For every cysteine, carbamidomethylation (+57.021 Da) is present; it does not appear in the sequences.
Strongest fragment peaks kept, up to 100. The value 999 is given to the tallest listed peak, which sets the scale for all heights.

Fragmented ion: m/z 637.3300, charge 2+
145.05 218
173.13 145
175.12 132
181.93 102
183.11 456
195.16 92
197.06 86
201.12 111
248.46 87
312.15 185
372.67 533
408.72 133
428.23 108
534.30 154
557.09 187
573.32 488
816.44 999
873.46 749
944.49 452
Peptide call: VTEAGPGGAPVYR
Match confidence: 99%
Mods: none; Mass error: -0.6 ppm; Explained intensity: 65%; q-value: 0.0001; Source protein: Plectin/eS10 N-terminal domain-containing protein (rps-10, O01869); Position in protein: 126-138; Protein's organism: Caenorhabditis elegans; Precursor neutral mass: 1272.645 Da
Fragment assignments: 816.44: y8 | 873.46: y9 | 183.11: b2-H2O | 944.49: y10 | 312.15: b3-H2O | 534.30: y4 | 173.13: a2 | 408.72: y8++ | 175.12: y1 | 201.12: b2

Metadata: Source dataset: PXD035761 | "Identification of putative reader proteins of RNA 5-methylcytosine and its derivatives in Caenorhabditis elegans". This one is from Caenorhabditis elegans. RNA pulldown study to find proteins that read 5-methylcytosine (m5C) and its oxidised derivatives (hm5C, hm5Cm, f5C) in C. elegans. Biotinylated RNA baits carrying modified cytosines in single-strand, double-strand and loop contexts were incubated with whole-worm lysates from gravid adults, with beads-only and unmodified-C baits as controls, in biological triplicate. The proteins underwent trypsin digestion. Instrument: Q Exactive. The peak lists were processed by MaxQuant, which moves fragments of known charge to their 1+ m/z.